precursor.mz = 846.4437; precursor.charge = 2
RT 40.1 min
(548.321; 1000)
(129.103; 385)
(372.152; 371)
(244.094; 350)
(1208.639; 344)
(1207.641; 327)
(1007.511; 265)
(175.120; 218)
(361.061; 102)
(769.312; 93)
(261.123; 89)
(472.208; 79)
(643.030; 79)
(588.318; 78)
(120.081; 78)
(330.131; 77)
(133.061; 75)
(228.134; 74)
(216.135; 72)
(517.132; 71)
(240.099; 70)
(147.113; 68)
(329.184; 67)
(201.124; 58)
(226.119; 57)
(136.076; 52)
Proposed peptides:
1. DQQISLSKEDPYLR (90%)
Precursor error: +12.0 ppm
Intensity explained: 70%
Cleavages seen: 6 of 13
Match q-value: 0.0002
Protein's organism: Dictyostelium discoideum
Residues whose order the peaks leave open: D1-Q2, S5-L6, S7-D10, P11-L13
Labelled peaks:
| m/z | ion |
|---|---|
| 136.076 | imm(Y) |
| 175.120 | y1 |
| 201.124 | int. IS |
| 216.135 | int. SK |
| 244.094 | b2 |
| 261.123 | int. PY |
| 329.184 | int. QIS |
| 372.152 | b3 |
| 548.321 | y4 |
| 1007.511 | y8 |
| 1207.641 | y10 |
| 1208.639 | y10 isotope |

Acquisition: The origin of the sample is Dictyostelium discoideum. The study identifies the PripA-TbcrA complex acting as a Rab GAP cascade during macropinosome maturation in Dictyostelium. Proteins bound to PripA-GFP were pulled down with anti-GFP beads, separated by SDS-PAGE, and each lane was cut into three slices for LC-MS/MS. Digest: trypsin. Precursors were fragmented using HCD; instrument: Q Exactive.